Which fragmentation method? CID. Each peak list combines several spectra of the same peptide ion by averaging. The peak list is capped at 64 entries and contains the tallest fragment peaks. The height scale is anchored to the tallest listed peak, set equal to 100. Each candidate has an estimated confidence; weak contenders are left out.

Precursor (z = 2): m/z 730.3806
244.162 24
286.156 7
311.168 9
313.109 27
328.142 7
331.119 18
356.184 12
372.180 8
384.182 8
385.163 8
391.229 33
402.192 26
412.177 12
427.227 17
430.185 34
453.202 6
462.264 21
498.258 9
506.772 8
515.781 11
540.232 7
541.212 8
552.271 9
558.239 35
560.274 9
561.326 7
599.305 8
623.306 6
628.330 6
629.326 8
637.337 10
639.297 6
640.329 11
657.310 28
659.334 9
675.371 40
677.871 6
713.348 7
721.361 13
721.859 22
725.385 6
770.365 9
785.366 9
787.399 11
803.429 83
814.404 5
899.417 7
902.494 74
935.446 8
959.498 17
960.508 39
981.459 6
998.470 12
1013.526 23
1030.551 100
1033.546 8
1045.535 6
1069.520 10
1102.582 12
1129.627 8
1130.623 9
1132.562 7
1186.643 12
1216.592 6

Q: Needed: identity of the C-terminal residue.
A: K, lysine.

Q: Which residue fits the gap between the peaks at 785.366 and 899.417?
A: Delta = 114.051; match: asparagine (N) (residue mass 114.043).

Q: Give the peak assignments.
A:
244.16 → y2
313.11 → b4-H2O
331.12 → b4
356.18 → QVQ internal
372.18 → SGVQ internal
391.23 → y3
402.19 → a5
412.18 → b5-H2O
430.19 → b5
462.26 → y4
515.78 → y9(2+)
540.23 → b6-H2O
541.21 → b6-NH3
558.24 → b6
561.33 → y5
628.33 → y12-H2O(2+)
637.34 → y12(2+)
639.30 → b7-H2O
657.31 → b7
675.37 → y6
721.36 → precursor-H2O(2+)
721.86 → precursor-NH3(2+)
785.37 → b8
803.43 → y7
899.42 → b9
902.49 → y8
981.46 → b10-NH3
998.47 → b10
1013.53 → y9-NH3
1030.55 → y9
1069.52 → b11
1129.63 → y10
1130.62 → y10 13C
1186.64 → y11
1216.59 → b12

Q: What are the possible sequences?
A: DASGVQVQNVAFPK (confidence 99%)

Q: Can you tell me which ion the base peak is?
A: The ion y9 gives the peak at m/z 1030.551; it corresponds to the last 9 residues (QVQNVAFPK), charge 1+.

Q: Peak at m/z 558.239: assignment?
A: Ion: b6. m/z: 558.239. Corresponds to the first 6 residues (DASGVQ), charge 1+.

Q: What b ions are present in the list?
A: b4, b5, b6, b7, b8, b9, b10, b11 and b12.